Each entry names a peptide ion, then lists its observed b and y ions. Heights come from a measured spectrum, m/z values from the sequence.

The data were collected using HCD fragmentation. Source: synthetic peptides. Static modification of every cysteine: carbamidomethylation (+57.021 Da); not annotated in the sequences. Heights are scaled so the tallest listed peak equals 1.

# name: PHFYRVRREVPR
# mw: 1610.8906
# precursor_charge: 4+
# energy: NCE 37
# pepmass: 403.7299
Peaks
175.119:0.209 "y1"
235.119:0.240 "b2"
272.172:0.130 "y2"
328.696:0.106 "y5 2+"
371.240:0.137 "y3"
410.911:0.057 "y9 3+"
456.280:0.032 "y7 2+"
459.934:0.331 "y10 3+"
478.764:0.041 "b7 2+"
479.934:0.092 "b11 3+"
500.283:1.000 "y4"
505.620:0.556 "y11 3+"
615.863:0.025 "y9 2+"
656.384:0.033 "y5"
670.870:0.029 "b10 2+"
689.397:0.030 "y10 2+"
END

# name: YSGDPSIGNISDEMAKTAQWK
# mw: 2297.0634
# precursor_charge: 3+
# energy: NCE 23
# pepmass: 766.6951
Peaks
147.113:0.014 "y1"
251.103:0.224 "b2"
308.124:0.025 "b3"
333.192:0.012 "y2"
423.151:0.462 "b4"
520.204:0.012 "b5"
546.779:0.022 "y9 2+"
633.336:0.027 "y5"
647.808:0.027 "y11 2+"
720.320:0.064 "b7"
761.372:0.237 "y13 2+"
789.883:0.309 "y14 2+"
832.468:0.014 "y7"
846.425:0.078 "y15 2+"
889.941:0.069 "y16 2+"
938.467:1.000 "y17 2+"
995.981:0.050 "y18 2+"
1024.491:0.306 "y19 2+"
1068.007:0.118 "y20 2+"
1207.578:0.013 "y10"
END

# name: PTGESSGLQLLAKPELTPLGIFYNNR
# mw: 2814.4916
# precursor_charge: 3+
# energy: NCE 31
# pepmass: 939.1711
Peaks
175.119:0.056 "y1"
199.108:0.416 "b2"
256.129:0.098 "b3"
289.162:0.036 "y2"
357.172:0.112 "y5 2+"
385.172:0.388 "b4"
403.205:0.044 "y3"
472.204:0.122 "b5"
547.293:0.245 "y9 2+"
559.236:0.051 "b6"
566.268:0.112 "y4"
597.817:0.056 "y10 2+"
616.257:0.059 "b7"
690.380:0.033 "b14 2+"
713.337:0.262 "y5"
729.341:0.129 "b8"
754.901:0.029 "b15 2+"
767.407:0.158 "y13 2+"
811.443:0.024 "b16 2+"
826.421:0.086 "y6"
831.454:0.173 "y14 2+"
857.400:0.270 "b9"
861.967:0.030 "b17 2+"
866.973:0.076 "y15 2+"
883.442:0.311 "y7"
923.515:0.068 "y16 2+"
970.484:0.216 "b10"
980.057:0.060 "y17 2+"
995.546:0.013 "b20 2+"
996.526:0.102 "y8"
1044.086:0.061 "y18 2+"
1052.088:0.018 "b21 2+"
1083.568:0.124 "b11"
1093.579:1.000 "y9"
1100.628:0.035 "y19 2+"
1129.139:0.078 "y20 2+"
1154.605:0.165 "b12"
1172.655:0.076 "y21 2+"
1194.627:0.252 "y10"
1207.154:0.012 "b23 2+"
1216.171:0.142 "y22 2+"
1280.692:0.025 "y23 2+"
1282.700:0.065 "b13"
1307.711:0.114 "y11"
1309.203:0.240 "y24 2+"
1359.727:0.135 "y25 2+"
1436.753:0.047 "y12"
1533.806:0.746 "y13"
1661.901:0.050 "y14"
1722.927:0.029 "b17"
1732.938:0.048 "y15"
1846.022:0.012 "y16"
END

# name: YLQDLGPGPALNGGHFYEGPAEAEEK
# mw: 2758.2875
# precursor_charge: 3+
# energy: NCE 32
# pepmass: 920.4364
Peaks
147.113:0.225 "y1"
276.155:0.421 "y2"
277.155:0.678 "b2"
387.187:0.331 "y7 2+"
405.198:0.308 "y3"
476.235:0.603 "y4"
520.240:0.555 "b4"
605.278:0.184 "y5"
633.324:0.136 "b5"
676.315:0.064 "y6"
690.346:0.099 "b6"
703.815:0.056 "y12 2+"
732.326:0.041 "y13 2+"
760.836:0.051 "y14 2+"
773.368:0.419 "y7"
817.858:0.145 "y15 2+"
830.389:0.875 "y8"
874.400:0.088 "y16 2+"
909.918:0.050 "y17 2+"
958.445:0.519 "y18 2+"
959.432:0.504 "y9"
986.955:0.314 "y19 2+"
1035.482:0.911 "y20 2+"
1063.993:1.000 "y21 2+"
1120.535:0.073 "y22 2+"
1122.495:0.472 "y10"
1178.048:0.106 "y23 2+"
1178.056:0.106 "b23 2+"
1269.563:0.333 "y11"
1298.619:0.144 "y25 2+"
1406.622:0.123 "y12"
1463.644:0.136 "y13"
1520.665:0.259 "y14"
1634.708:0.260 "y15"
1747.792:0.056 "y16"
END

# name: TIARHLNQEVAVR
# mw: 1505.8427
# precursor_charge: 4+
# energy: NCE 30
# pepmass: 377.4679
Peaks
173.116:0.011 "y3 2+"
175.119:0.384 "y1"
215.139:0.106 "b2"
274.187:0.243 "y2"
290.172:0.024 "b5 2+"
345.224:1.000 "y3"
346.714:0.058 "b6 2+"
403.735:0.273 "b7 2+"
442.277:0.035 "b4"
444.293:0.192 "y4"
467.764:0.288 "b8 2+"
469.272:0.009 "y12 3+"
532.286:0.121 "b9 2+"
533.294:0.050 "y9 2+"
573.336:0.010 "y5"
579.336:0.116 "b5"
692.420:0.092 "b6"
806.463:0.104 "b7"
934.522:0.009 "b8"
END

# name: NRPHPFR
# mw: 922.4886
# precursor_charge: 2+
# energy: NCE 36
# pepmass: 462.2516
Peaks
175.119:1.000 "y1"
271.151:0.332 "b2"
419.240:0.435 "y3"
505.263:0.421 "b4"
653.352:0.631 "y5"
749.384:0.210 "b6"
END

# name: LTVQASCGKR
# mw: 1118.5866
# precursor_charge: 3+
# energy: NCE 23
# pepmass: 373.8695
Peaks
175.119:0.095 "y1"
215.139:0.284 "b2"
339.671:0.143 "y6 2+"
403.701:0.453 "y7 2+"
453.235:1.000 "y8 2+"
503.759:0.750 "y9 2+"
607.298:0.087 "y5"
678.335:0.278 "y6"
806.394:0.118 "y7"
END

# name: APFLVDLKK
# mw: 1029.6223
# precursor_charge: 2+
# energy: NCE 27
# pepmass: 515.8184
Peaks
147.113:0.082 "y1"
169.097:0.212 "b2"
275.208:0.028 "y2"
316.166:0.121 "b3"
388.292:0.092 "y3"
429.250:0.081 "b4"
431.773:0.149 "y7 2+"
480.300:1.000 "y8 2+"
503.319:0.096 "y4"
528.318:0.033 "b5"
602.387:0.246 "y5"
643.345:0.061 "b6"
715.471:0.257 "y6"
756.429:0.029 "b7"
862.540:0.427 "y7"
884.524:0.027 "b8"
959.592:0.040 "y8"
END